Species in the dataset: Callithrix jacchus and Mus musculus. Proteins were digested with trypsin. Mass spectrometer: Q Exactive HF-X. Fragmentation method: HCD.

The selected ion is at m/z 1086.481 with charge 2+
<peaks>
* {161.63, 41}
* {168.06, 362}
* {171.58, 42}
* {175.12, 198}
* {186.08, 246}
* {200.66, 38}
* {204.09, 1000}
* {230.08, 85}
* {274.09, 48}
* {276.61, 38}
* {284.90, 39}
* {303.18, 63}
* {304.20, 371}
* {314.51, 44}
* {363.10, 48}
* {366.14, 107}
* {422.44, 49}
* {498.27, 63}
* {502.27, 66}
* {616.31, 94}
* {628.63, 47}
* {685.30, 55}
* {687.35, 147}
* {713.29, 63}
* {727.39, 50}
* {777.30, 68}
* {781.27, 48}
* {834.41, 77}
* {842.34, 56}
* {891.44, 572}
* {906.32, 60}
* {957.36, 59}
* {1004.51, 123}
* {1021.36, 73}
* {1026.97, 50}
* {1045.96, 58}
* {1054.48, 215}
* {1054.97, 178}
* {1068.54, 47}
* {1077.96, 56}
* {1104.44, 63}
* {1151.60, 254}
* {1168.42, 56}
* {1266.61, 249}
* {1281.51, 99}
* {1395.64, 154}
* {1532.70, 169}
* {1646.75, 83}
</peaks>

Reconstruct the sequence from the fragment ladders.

Neutral mass 2170.947 Da (precursor m/z 1086.481, 2+).

y ladder from the C-terminus, baseline water + proton = 19.018:
y1 175.12: +156.10 = R
y2 303.18: +128.06 = Q
y4 502.27: +199.09 = a gap that could be A + Q
y5 616.31: +114.04 = N
y6 687.35: +71.04 = A
y7 834.41: +147.06 = F
y8 891.44: +57.03 = G
y9 1004.51: +113.07 = L/I
y10 1151.60: +147.09 = F
y11 1266.61: +115.01 = D
y12 1395.64: +129.03 = E
y13 1532.70: +137.06 = H
y14 1646.75: +114.05 = N
Taking the last y ion from MH+ leaves 525.20 = an open gap

We read the b series from the N-terminus, starting from a proton (1.007):
b? 777.30: +776.29 = an open gap
b? 906.32: +129.02 = E
b? 1021.36: +115.04 = D
b? 1168.42: +147.06 = F
b? 1281.51: +113.09 = L/I

These steps get as far as <525.20>NHEDFLGFAN<199.09>QR, leaving the gaps open. L is written for L/I.

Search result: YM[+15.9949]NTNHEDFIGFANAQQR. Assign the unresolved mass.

Gap 525.20 -> YM[+15.9949]NT (525.189)
Gap 199.09 -> AQ (199.096)
The peptide's calculated mass is 2170.949 Da.

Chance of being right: 99%
Fragment assignments:
- y8, 891.44
- y10, 1151.60
- y11, 1266.61
- y1, 175.12
- y13, 1532.70
- y12, 1395.64
- y6, 687.35
- y9, 1004.51
- b10, 1281.51
- y5, 616.31
- y14, 1646.75
- y7, 834.41
- b8, 1021.36
- b6, 777.30
- y4, 502.27
- y2, 303.18
- b7, 906.32
- b8-CH4SO, 957.36
- parent-NH3^2+, 1077.96
- b9, 1168.42